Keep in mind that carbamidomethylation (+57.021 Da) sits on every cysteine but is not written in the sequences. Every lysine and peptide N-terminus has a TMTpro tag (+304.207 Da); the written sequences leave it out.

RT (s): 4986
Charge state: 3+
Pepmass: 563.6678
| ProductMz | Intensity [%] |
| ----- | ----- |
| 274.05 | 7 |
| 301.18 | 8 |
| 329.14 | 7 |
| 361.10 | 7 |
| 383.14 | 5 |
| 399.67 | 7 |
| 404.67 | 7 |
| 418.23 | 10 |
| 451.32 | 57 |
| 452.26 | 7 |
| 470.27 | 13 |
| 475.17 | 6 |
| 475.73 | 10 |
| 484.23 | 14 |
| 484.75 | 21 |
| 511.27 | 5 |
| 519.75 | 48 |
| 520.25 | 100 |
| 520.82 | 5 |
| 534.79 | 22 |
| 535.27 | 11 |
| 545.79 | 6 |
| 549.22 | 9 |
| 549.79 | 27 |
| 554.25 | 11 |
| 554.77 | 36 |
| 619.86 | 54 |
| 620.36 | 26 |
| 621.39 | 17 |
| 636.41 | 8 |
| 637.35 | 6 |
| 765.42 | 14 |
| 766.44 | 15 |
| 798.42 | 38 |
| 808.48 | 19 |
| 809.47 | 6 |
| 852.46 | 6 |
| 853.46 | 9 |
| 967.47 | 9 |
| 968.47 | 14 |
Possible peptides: {"IVYGAMEGLK": "highly likely"}
Modifications: only the fixed ones
Formula: C65[13C]14H131N13[15N]4O20S
Error: -0.7 ppm
Intensity explained: 30%
Bonds covered: 5 of 9
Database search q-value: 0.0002
Residues the ladder does not order: V2-A5, G8-L9
Fragment annotation:
404.67 b(5)^2
418.23 b(1)
451.32 y(1)
452.26 y(1) iso1
470.27 b(6)^2
534.79 b(7)^2
554.25 b(8)-H2O^2
619.86 b(9)^2
636.41 y(9)^2
808.48 b(5)
809.47 b(5) iso1

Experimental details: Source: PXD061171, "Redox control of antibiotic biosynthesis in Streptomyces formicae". This one is from Streptomyces formicae. Recorded for this sample: material: whole-cell biomass; medium: SFM agar; time: 5 days growth. The digest was prepared with trypsin. MS instrument: Orbitrap Eclipse | fragmentation: CID. Fragments were measured at unit resolution, so match them within 0.5 m/z.